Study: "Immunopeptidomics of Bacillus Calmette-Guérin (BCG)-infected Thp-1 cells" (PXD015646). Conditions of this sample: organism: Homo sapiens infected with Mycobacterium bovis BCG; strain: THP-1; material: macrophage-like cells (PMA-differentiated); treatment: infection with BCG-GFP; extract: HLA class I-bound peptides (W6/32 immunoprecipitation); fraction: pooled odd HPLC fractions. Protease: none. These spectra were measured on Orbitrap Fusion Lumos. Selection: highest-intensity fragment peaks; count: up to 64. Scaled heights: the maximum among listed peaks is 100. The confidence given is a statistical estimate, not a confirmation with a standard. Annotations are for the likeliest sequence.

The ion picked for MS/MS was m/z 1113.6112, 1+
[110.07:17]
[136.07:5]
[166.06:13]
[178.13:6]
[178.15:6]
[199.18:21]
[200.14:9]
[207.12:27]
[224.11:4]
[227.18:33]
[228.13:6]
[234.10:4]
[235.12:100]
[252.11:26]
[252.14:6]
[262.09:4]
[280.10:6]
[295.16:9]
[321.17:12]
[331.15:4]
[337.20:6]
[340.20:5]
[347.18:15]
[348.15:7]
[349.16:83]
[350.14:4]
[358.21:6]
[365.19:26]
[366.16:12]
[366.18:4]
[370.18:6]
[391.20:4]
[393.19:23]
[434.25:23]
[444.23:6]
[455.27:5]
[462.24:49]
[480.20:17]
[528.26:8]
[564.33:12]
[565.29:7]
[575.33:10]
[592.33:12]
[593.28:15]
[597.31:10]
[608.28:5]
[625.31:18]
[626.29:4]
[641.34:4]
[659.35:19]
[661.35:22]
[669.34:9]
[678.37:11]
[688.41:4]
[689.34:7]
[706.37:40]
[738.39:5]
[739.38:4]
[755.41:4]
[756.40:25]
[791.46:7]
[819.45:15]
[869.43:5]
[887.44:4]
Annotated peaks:
mz,ion
349.16,internal-PHN
462.24,internal-PHNI
706.37,b6
227.18,b2
365.19,internal-HNI
756.40,y6
199.18,a2
659.35,y5
625.31,internal-PHNIY
480.20,internal-MPHN
110.07,imm. H
819.45,b7
366.16,internal-MPH
592.33,b5
564.33,a5
678.37,a6
295.16,y2
528.26,internal-HNIY
689.34,b6-NH3
791.46,a7
358.21,b3
455.27,b4
136.07,imm. Y
739.38,y6-NH3
887.44,y7
391.20,internal-NIY
Likeliest peptide: IIMPHNIYL
Probability: 99%
Close rivals: none found
Mods: none
Monoisotopic mass: 1112.6052 Da
Precursor mass error: -1.2 ppm
Cleavages seen: 6 of 8
Neutral mass: 1112.604 Da
Residues the ladder does not order: Y8-L9